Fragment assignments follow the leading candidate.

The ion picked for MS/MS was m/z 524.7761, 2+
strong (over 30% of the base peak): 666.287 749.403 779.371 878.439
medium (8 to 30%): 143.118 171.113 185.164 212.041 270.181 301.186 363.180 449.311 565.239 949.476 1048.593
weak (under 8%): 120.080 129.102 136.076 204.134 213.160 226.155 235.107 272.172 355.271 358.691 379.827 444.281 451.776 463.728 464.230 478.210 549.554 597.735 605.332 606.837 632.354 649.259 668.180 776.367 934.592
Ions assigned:
ion	m/z
y_3	363.18
y_4	478.21
y_5	565.24
y_6	666.29
y_7	779.37
y_8	878.44
y_9	949.48
b_2	171.11
b_3	270.18
y_6-NH3	649.26
a_2	143.12
int. VI-CO	185.16
int. VI	213.16
Assignment: VAVITSDGRM
Probability: 0.99
Modifications: none
Molecular formula: C43H77N13O15S
Precursor error: -0.6 ppm
Intensity explained: 68%
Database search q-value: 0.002
Species: Homo sapiens
Order not shown by the fragments: G8-M10

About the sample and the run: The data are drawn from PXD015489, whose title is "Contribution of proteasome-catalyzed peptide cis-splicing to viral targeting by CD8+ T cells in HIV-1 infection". Species sampled: Homo sapiens. The peptides under study were measured in the absence of a protease digestion step. Acquired on Orbitrap Fusion Lumos.